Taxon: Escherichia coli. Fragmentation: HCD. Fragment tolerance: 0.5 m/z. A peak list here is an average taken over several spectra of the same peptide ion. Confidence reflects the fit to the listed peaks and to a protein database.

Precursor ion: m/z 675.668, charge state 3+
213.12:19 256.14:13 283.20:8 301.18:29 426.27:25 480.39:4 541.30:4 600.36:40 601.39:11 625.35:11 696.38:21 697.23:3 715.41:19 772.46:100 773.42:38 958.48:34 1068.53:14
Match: VPQTVVAPDC(cam)WGDLPWGK
Certainty: fairly high
Alternative assignments: none
Elemental formula: C93H137N23O26S
Intensity explained: 75%
From protein: Uncharacterized protein YafS (yafS, P75672)
Residues: 6-23
Species: Escherichia coli
Matched peaks:
- 301.18: y5(2+)
- 426.27: b4
- 600.36: y5
- 601.39: y5 iso1
- 715.41: y6
- 772.46: y7
- 773.42: y7 iso1
- 958.48: y8